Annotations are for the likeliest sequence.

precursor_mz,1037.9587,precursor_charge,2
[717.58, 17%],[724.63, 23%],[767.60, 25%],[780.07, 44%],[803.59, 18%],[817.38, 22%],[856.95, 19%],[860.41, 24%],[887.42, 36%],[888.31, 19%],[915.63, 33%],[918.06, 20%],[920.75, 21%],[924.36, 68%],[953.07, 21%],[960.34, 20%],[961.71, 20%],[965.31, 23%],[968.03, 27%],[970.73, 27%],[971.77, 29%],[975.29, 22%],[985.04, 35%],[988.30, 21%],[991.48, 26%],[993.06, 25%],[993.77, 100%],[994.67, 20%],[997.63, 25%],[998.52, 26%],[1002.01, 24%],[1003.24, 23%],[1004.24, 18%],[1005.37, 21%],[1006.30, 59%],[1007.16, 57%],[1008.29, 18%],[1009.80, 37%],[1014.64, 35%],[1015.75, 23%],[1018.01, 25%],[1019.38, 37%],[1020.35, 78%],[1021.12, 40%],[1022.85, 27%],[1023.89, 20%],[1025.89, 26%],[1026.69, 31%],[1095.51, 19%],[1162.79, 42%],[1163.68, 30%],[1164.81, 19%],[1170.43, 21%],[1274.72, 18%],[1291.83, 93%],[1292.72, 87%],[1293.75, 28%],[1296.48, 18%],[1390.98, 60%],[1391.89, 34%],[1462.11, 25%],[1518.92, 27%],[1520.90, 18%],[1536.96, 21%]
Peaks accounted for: [(724.63, "y6"), (887.42, "y7"), (1162.79, "y9"), (1291.83, "y10"), (1390.98, "y11"), (1518.92, "y13"), (924.36, "y16^2"), (1274.72, "y10-17"), (767.60, "b8-17"), (888.31, "y7 M+1"), (1163.68, "y9 M+1"), (1292.72, "y10 M+1"), (1391.89, "y11 M+1")]
Assignment: DITLNGAVEQM(ox)YDEM(ox)ASR
Assignment confidence: fairly high
Elemental formula: C84H135N23O34S2 | Matched intensity: 28% | Cleavages seen: 7 of 17 | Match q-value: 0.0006 | Source protein: 60S ribosomal protein L18a (SELMODRAFT_227198, D8QN40) | Protein's organism: Selaginella moellendorffii | Neutral mass: 2073.903 Da | Order taken from the database: D1-I2, T3-N5, G6-A7, Q10-M11, D13-R18

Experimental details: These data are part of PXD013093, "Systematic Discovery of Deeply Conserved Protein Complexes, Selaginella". The sample was prepared from Selaginella moellendorffii. Recorded for this sample: run type: fraction series; material: green tissue; extract: native protein extract, size exclusion chromatography; fraction: SEC fraction 04. The digest was prepared with trypsin. For these measurements the instrument was Orbitrap Fusion Lumos. The fragment scans are low resolution (about ±0.5 m/z).